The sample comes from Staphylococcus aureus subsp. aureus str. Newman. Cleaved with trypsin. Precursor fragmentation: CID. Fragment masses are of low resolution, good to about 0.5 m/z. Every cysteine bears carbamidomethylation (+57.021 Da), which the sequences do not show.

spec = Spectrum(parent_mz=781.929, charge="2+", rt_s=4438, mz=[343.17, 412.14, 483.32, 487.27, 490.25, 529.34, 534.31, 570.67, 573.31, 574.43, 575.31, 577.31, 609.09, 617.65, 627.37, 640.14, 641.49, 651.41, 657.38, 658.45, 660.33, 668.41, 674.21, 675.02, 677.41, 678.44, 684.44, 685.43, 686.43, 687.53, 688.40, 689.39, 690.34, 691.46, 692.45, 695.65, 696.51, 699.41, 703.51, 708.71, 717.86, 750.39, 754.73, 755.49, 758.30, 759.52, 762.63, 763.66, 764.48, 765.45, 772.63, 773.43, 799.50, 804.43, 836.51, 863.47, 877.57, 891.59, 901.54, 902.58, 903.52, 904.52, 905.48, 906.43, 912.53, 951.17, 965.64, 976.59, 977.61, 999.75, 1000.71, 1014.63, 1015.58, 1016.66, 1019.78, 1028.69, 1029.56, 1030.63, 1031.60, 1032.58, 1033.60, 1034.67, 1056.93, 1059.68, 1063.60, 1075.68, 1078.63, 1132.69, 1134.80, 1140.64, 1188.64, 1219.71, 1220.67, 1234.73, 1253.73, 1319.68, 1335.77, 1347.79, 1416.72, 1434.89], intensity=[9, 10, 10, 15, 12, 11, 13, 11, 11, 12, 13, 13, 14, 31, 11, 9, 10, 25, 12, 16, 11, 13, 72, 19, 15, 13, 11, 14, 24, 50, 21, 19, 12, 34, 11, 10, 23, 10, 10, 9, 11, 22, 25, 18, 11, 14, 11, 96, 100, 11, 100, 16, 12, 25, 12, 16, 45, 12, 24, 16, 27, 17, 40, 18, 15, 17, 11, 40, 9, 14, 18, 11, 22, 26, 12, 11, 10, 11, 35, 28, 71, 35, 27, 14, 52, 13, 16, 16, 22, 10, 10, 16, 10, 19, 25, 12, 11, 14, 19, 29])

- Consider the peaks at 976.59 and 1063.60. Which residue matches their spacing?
  The distance between the peaks is 87.01, which fits the residue mass of serine (S), 87.03.

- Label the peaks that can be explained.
  651.41 → y5
764.48 → y6 +L
877.57 → y7 +I
976.59 → y8 +V
1063.60 → y9 +S
1134.80 → y10 +A
1319.68 → y12 +AN
1434.89 → y13 +D
686.43 → b7
799.50 → b8 +I
912.53 → b9 +L
1140.64 → b11 +NN
1253.73 → b12 +L
1416.72 → b13 +Y
412.14 → b4-17
483.32 → b5-17
668.41 → b7-18
772.63 → precursor-18^2+
765.45 → y6 isotope
977.61 → y8 isotope

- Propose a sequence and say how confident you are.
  {"KDANASVILNNLYK": 0.99}

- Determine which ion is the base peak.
  That peak, m/z 764.48, is y6: the last 6 residues (LNNLYK), charge 1+.

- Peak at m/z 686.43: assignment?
  Peak m/z 686.43 -> b7: the first 7 residues (KDANASV), charge 1+.

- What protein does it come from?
  DNA gyrase subunit A (gyrA, P20831), residues 310 to 323; it is shared, with other genes numbering 4.

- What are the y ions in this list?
  y5, y6, y7, y8, y9, y10, y12 and y13.